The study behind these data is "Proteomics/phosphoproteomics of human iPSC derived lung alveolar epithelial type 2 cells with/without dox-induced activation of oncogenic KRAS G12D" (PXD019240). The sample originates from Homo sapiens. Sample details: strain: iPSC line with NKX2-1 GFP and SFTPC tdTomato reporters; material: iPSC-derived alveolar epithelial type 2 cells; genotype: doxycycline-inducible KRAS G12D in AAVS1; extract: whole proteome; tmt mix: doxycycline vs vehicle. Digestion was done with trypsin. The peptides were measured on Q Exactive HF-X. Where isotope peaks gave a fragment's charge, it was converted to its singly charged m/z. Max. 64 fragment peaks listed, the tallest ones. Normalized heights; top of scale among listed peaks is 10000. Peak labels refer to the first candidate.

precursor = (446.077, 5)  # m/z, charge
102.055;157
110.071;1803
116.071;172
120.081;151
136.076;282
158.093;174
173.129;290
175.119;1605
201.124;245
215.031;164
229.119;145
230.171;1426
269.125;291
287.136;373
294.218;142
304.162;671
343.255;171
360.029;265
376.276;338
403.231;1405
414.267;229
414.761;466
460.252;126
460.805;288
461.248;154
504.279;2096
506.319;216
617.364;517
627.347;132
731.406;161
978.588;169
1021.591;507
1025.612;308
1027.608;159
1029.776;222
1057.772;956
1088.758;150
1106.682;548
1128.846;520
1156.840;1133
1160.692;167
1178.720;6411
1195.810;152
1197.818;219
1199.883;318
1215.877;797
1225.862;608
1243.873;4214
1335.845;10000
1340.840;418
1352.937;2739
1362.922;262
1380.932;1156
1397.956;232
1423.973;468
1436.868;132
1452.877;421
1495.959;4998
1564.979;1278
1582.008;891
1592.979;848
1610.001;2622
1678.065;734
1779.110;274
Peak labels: 175.119 y1 | 304.162 y2 | 403.231 y3 | 504.279 y4 | 617.364 y5 | 731.406 y6 | 294.218 b1^2 | 1057.772 b3 | 1156.840 b4 | 1243.873 b5 | 1380.932 b6 | 1495.959 b7 | 1610.001 b8 | 158.093 y1-NH3 | 287.136 y2-NH3 | 1225.862 b5-H2O | 1362.922 b6-H2O | 1592.979 b8-NH3 | 1029.776 a3 | 1128.846 a4 | 1215.877 a5 | 1352.937 a6 | 1582.008 a8 | 173.129 internal TV-CO | 201.124 internal TV | 229.119 internal VE | 102.055 imm. E | 110.071 imm. H | 230.171 intact tag
Possible sequences:
* [TMT6plex]-K[TMT6plex]LK[TMT6plex]VSHDNLTVER | 0.99
Formula: C90[13C]12H175N24[15N]3O27; Source protein: E3 ubiquitin-protein ligase Midline-1 (MID1, O15344); Position in protein: 496-508; Organism: Homo sapiens